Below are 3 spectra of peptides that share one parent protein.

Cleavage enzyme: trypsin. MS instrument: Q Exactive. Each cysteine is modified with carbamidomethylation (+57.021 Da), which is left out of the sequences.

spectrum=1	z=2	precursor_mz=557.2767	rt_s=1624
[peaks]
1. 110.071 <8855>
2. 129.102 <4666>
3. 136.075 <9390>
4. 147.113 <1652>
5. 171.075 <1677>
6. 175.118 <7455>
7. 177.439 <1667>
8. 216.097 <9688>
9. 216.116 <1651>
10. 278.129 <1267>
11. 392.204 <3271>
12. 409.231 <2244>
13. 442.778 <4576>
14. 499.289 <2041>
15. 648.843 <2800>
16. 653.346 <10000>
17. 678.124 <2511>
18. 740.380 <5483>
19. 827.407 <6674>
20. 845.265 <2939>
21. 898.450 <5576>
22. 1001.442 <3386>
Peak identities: imm H at 110.071 | y1+ at 175.118 | b2+ at 216.097 | y3-NH3+ at 392.204 | y3+ at 409.231 | y5+ at 653.346 | y6+ at 740.380 | y7+ at 827.407 | y8+ at 898.450
Proposed sequence: TNASSPFPHR - secure

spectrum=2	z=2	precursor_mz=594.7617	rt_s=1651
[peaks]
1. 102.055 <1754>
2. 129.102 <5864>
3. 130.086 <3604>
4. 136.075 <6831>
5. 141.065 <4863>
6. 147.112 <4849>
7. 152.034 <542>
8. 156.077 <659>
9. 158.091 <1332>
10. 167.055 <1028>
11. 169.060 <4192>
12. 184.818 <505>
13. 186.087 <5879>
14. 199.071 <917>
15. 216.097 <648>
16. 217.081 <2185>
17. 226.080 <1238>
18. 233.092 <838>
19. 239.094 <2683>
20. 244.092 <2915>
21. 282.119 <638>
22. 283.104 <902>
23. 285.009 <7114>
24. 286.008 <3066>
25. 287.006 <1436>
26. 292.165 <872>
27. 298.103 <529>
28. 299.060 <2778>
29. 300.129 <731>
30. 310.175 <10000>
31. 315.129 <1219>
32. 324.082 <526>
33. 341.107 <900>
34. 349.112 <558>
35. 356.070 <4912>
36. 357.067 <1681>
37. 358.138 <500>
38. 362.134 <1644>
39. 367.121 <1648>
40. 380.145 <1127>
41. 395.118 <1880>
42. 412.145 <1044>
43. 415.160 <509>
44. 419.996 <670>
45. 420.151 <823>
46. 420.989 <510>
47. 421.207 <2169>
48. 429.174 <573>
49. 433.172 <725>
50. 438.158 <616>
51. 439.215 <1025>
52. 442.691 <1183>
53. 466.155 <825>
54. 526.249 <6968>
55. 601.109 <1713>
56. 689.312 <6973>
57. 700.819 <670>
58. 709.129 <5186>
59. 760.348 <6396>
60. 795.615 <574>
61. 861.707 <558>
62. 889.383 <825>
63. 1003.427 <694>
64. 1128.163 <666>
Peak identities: imm E at 102.055 | y1-H2O+ at 129.102 | y1-NH3+ at 130.086 | imm Y at 136.075 | y1+ at 147.112 | a2+ at 158.091 | b2-NH3+ at 169.060 | b2+ at 186.087 | int SE-H2O at 199.071 | int NE-CO at 216.097 | int SE at 217.081 | int NE-H2O at 226.080 | int NE at 244.092 | b3-H2O+ at 282.119 | b3-NH3+ at 283.104 | y2-H2O+ at 292.165 | b3+ at 300.129 | y2+ at 310.175 | int NEA at 315.129 | int NNE at 358.138 | int YSE-H2O at 362.134 | int YSE at 380.145 | b4-NH3+ at 412.145 | y3-H2O+ at 421.207 | b4+ at 429.174 | y3+ at 439.215 | y4+ at 526.249 | y5+ at 689.312 | y6+ at 760.348 | y7+ at 889.383 | y8+ at 1003.427
Proposed sequence: ANNEAYSEYK - secure

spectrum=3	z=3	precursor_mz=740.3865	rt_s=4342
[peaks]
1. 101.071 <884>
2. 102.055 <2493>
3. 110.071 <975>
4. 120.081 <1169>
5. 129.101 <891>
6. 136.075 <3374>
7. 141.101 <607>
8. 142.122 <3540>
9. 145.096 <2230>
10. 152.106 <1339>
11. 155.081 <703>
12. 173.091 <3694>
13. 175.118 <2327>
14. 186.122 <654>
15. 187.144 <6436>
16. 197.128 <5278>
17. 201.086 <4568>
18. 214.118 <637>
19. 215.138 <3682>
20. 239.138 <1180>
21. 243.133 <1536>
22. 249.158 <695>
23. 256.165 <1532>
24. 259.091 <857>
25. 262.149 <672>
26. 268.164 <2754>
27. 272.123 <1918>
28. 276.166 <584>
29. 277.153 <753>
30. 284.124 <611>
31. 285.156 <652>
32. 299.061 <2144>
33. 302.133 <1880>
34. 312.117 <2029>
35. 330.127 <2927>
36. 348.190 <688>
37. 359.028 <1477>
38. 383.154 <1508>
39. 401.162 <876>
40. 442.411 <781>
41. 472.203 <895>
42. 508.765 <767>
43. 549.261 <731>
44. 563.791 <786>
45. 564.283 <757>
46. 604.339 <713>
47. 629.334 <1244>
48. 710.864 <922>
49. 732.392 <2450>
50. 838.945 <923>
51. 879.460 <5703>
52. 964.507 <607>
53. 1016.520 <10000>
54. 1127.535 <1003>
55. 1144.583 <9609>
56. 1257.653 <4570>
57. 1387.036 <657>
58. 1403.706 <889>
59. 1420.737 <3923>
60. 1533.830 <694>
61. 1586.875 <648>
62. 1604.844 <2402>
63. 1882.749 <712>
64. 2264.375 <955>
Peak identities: imm Q at 101.071 | imm E at 102.055 | imm H at 110.071 | imm F at 120.081 | imm Y at 136.075 | int TA-CO at 145.096 | int TA-H2O at 155.081 | int TA at 173.091 | y1+ at 175.118 | y3-H2O++ at 186.122 | a2+ at 187.144 | b2-H2O+ at 197.128 | int AE at 201.086 | b2+ at 215.138 | int LY-CO at 249.158 | int AAL at 256.165 | int EE at 259.091 | b3-H2O+ at 268.164 | int EAA at 272.123 | y2+ at 276.166 | int LY at 277.153 | int TAE-H2O at 284.124 | int TAE at 302.133 | int AEE-H2O at 312.117 | int AEE at 330.127 | int ALY at 348.190 | int AEEA at 401.162 | y8++ at 508.765 | y9-H2O++ at 563.791 | y9-NH3++ at 564.283 | y5+ at 604.339 | y10++ at 629.334 | y11++ at 710.864 | y6+ at 732.392 | y7+ at 879.460 | y8+ at 1016.520 | y9-NH3+ at 1127.535 | y9+ at 1144.583 | y10+ at 1257.653 | y11-NH3+ at 1403.706 | y11+ at 1420.737 | y12+ at 1533.830 | y13+ at 1604.844
Proposed sequence: ITAEEAALYIQHFQNTLTR - secure

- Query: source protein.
  Guanylate cyclase domain-containing protein (HMPREF9195_00536, A0AA87NSV4, Treponema medium).

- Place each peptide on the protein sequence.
  ANNEAYSEYK (165-174), TNASSPFPHR (300-309), ITAEEAALYIQHFQNTLTR (358-376).

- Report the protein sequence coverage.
  Sequence coverage is 5% (39 of 790 residues).